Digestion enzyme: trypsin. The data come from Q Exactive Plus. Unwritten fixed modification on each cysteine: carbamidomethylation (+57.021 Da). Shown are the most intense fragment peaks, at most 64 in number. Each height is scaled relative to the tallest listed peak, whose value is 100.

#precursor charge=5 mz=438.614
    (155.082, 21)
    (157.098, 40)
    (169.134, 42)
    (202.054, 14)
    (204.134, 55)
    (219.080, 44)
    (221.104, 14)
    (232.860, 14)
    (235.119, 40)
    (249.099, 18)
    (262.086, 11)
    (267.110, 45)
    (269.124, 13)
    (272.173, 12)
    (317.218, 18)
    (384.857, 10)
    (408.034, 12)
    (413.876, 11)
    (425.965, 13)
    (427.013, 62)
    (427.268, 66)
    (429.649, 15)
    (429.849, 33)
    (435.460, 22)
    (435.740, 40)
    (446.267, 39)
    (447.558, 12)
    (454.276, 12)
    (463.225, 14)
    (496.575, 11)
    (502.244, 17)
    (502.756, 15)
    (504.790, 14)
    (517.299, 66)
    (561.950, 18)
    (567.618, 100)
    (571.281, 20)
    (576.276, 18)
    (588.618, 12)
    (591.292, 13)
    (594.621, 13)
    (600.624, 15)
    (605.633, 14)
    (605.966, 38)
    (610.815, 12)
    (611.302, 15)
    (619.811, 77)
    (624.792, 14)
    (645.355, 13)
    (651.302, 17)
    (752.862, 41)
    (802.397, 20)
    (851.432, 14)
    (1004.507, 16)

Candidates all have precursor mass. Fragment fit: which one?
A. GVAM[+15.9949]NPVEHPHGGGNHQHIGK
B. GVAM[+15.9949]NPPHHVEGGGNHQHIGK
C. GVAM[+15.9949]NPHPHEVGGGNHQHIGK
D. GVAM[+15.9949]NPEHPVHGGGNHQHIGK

A - GVAM[+15.9949]NPVEHPHGGGNHQHIGK.

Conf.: high, 99%
Interpreted peaks: 567.618 is y16^3; 619.811 is y12^2; 204.134 is y2; 752.862 is y14^2; 157.098 is b2; 802.397 is y15^2; 571.281 is y11^2; 317.218 is y3; 502.244 is y14^3; 1004.507 is y10; 502.756 is y10^2; 611.302 is y12-NH3^2; 605.633 is y17^3; 454.276 is y4